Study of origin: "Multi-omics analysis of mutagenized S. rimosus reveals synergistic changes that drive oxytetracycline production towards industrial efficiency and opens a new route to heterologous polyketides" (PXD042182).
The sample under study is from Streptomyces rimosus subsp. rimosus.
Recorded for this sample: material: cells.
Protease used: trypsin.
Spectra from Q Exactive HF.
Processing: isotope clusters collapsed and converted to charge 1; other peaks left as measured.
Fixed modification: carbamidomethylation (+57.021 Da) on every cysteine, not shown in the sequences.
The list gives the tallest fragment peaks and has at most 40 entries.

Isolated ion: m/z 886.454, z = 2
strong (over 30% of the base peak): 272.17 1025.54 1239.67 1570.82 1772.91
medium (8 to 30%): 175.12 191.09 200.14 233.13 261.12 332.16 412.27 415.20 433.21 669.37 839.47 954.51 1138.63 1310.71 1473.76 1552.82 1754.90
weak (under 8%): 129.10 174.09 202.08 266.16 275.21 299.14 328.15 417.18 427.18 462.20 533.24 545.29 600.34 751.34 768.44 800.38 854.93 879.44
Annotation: 129.10: y1-H2O, 174.09: a2, 202.08: b2, 233.13: int. PY-CO, 261.12: int. PY, 266.16: int. HK, 275.21: y2, 299.14: b3, 332.16: int. PYA, 412.27: y3, 433.21: int. PYAT, 462.20: b4, 533.24: b5, 669.37: y6, 768.44: y7, 839.47: y8, 954.51: y9, 1025.54: y10, 1138.63: y11, 1239.67: y12, 1310.71: y13, 1473.76: y14, 1552.82: y15-H2O, 1570.82: y15
First choice: NSPYATLADAVGAEHKK
ID confidence: 0.99
Mods: none
Monoisotopic mass: 1770.8901 Da
Matched intensity: 61%
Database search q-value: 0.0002
Observed mass: 1770.893 Da
Stretches of unproven order: N1-S2, G12-E14